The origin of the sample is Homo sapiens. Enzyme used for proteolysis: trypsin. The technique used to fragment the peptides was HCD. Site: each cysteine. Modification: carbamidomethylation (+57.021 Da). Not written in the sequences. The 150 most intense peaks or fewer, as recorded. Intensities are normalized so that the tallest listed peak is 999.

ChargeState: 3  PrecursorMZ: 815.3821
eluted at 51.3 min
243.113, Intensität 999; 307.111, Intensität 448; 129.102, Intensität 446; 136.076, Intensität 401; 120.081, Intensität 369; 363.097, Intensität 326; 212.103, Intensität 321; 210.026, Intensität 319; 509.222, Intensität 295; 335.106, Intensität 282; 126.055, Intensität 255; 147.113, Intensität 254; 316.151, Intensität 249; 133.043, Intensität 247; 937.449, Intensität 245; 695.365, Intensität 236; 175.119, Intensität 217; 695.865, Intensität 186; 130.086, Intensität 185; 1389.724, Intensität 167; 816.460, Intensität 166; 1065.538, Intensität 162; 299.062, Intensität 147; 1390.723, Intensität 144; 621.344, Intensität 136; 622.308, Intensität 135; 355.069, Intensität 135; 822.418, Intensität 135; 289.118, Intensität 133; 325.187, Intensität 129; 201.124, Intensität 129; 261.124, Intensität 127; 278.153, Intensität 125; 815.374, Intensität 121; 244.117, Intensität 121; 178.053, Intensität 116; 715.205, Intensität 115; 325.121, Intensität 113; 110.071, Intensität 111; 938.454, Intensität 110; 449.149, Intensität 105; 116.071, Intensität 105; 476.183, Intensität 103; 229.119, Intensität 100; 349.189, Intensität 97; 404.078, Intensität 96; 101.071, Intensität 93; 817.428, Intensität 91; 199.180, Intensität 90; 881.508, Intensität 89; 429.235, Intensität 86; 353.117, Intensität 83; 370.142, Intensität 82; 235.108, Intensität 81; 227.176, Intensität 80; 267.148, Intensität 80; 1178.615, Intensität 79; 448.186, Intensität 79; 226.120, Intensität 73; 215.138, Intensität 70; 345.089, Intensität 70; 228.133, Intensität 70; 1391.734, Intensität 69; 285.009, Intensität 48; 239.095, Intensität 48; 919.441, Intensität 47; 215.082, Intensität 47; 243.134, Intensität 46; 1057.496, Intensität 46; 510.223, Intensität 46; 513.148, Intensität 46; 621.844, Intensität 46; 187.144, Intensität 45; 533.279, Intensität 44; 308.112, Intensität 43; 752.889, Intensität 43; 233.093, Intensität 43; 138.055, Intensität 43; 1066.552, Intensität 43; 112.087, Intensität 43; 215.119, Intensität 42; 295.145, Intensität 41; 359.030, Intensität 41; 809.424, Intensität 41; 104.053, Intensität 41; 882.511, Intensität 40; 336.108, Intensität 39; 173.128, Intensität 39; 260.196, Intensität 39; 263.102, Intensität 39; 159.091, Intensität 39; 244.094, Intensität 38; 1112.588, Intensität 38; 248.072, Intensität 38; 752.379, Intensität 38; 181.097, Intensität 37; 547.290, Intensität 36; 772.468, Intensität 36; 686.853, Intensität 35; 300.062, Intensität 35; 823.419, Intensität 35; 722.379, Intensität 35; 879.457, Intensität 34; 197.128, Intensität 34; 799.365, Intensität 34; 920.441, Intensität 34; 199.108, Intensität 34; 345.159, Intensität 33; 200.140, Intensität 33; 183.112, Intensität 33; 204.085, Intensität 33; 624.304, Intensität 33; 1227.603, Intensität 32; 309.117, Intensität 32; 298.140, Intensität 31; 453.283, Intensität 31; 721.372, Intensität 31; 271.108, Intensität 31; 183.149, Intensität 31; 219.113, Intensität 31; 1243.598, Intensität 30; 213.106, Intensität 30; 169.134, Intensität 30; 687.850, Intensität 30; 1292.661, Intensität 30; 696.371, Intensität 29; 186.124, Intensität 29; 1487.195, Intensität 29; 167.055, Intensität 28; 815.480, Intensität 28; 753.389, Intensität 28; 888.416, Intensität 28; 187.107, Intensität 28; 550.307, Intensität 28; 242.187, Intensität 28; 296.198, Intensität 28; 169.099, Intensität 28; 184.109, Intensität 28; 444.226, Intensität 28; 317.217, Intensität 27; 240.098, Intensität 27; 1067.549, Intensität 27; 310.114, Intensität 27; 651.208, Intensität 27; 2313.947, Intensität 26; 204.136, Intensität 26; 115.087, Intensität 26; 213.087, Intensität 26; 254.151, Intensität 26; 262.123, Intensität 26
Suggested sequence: [Acetyl]-M[Oxidation]YCSDLLNPNLKDTVICAMK
Posterior probability: 0.99
Other possibilities: nothing close
Formula: C103H170N26O34S4; Error: -0.4 ppm; Matched intensity: 45%; Species: Homo sapiens; Precursor neutral mass: 2443.124 Da; Residues whose order the peaks leave open: M1-Y2, S4-D5
Assignments: 147.113 y1 | 278.153 y2 | 349.189 y3 | 509.222 y4 | 622.308 y5 | 721.372 y6 | 822.418 y7 | 937.449 y8 | 1065.538 y9 | 533.279 y9^2+ | 1178.615 y10 | 1292.661 y11 | 1389.724 y12 | 695.365 y12^2+ | 752.379 y13^2+ | 353.117 b2 | 513.148 b3 | 715.205 b5 | 129.102 y1-H2O | 130.086 y1-NH3 | 261.124 y2-NH3 | 919.441 y8-H2O | 686.853 y12-NH3^2+ | 289.118 b2-CH4SO | 335.106 b2-H2O | 449.149 b3-CH4SO | 651.208 b5-CH4SO | 325.121 a2 | 298.140 internal-SDL-H2O | 316.151 internal-SDL | 325.187 internal-LNP | 345.089 internal-CSD-H2O | 345.159 internal-ICA | 363.097 internal-CSD | 429.235 internal-SDLL | 444.226 internal-VICA | 453.283 internal-PNLK | 476.183 internal-CSDL | 104.053 Imm-M | 133.043 Imm-C(cam) | 136.076 Imm-Y | 336.108 b2-H2O 13C | 510.223 y4 13C | 695.865 y12^2+ 13C | 696.371 y12^2+ 13C2 | 823.419 y7 13C | 920.441 y8-H2O 13C | 938.454 y8 13C | 1390.723 y12 13C | 1391.734 y12 13C2